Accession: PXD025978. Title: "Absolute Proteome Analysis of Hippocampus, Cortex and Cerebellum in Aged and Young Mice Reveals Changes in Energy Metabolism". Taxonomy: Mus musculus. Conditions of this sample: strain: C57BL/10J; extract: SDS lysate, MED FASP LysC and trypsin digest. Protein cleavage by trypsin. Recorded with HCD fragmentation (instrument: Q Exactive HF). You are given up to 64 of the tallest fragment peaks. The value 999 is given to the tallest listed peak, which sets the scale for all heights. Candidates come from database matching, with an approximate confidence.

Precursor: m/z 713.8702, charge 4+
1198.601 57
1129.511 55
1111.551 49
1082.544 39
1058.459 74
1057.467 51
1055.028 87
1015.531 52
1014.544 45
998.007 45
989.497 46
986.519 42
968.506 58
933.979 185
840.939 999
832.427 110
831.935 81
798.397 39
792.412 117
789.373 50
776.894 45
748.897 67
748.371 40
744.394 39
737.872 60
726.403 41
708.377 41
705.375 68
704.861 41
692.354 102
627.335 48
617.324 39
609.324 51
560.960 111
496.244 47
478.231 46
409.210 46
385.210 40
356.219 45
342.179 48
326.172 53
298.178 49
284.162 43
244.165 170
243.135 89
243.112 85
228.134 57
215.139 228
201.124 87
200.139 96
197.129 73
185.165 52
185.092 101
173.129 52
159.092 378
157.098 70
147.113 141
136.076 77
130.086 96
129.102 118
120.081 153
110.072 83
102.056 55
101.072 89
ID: ELTTSLVNQWPSLSTLHRPEGASNSK
Probability: 90%
Could also be: nothing close
Modifications: none | Intensity explained: 69% | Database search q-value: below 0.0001 | Protein's organism: Mus musculus | Order taken from the database: E1-L2, T3-V7, S14-L16, H17-R18, P19-S25
Interpreted peaks:
101.07 → imm(Q)
102.06 → a1
110.07 → imm(H)
129.10 → y1-H2O
130.09 → y1-NH3
147.11 → y1
157.10 → int. PS-CO
159.09 → imm(W)
173.13 → int. SL-CO
185.09 → int. PS
201.12 → int. SL
215.14 → a2
243.14 → b2
298.18 → int. PSL
326.17 → b3-H2O
342.18 → int. VNQ
385.21 → int. PSLS
560.96 → y16^3
627.34 → b6-H2O
692.35 → y13^2
726.40 → b7-H2O
748.90 → y14^2
789.37 → y8
792.41 → y15^2
831.94 → y16-H2O^2
832.43 → y16-NH3^2
840.94 → y16^2
933.98 → y17^2
968.51 → b9-H2O
986.52 → b9
989.50 → y18-NH3^2
998.01 → y18^2
1055.03 → y19^2
1082.54 → y10